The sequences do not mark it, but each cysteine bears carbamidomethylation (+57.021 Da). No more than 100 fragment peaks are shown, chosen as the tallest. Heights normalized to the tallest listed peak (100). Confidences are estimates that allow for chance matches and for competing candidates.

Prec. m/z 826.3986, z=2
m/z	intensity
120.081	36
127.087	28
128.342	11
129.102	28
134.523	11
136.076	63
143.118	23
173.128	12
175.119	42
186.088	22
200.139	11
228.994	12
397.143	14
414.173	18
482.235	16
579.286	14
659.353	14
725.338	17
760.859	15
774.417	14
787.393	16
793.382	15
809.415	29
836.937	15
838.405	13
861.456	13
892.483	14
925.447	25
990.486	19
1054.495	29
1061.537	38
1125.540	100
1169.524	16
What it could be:
* ANNNIAESIFQQM[+15.9949]R (confidence 0.99)
Elemental formula: C68H110N22O24S
Share of listed intensity explained: 46%
Backbone bonds with an ion: 7 of 13
Peak identities: y1 +R 175.119 | y5 725.338 | y7 +SI 925.447 | y8 +E 1054.495 | y9 +A 1125.540 | b2 +AN 186.088 | b4 +NN 414.173 | y7-CH4SO 861.456 | y9-CH4SO 1061.537 | b4-NH3 397.143 | F immonium 120.081

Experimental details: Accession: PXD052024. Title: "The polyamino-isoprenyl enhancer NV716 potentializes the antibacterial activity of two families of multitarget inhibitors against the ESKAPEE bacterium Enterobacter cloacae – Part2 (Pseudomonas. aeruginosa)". The sample derives from Pseudomonas aeruginosa BWHPSA046. Conditions of this sample: strain: PAO1; material: total cell lysate; extract: streptavidin enrichment of desthiobiotin-clicked proteins. Cleavage enzyme: trypsin. Which instrument? Q Exactive Plus. Where isotope peaks gave a fragment's charge, it was converted to its singly charged m/z.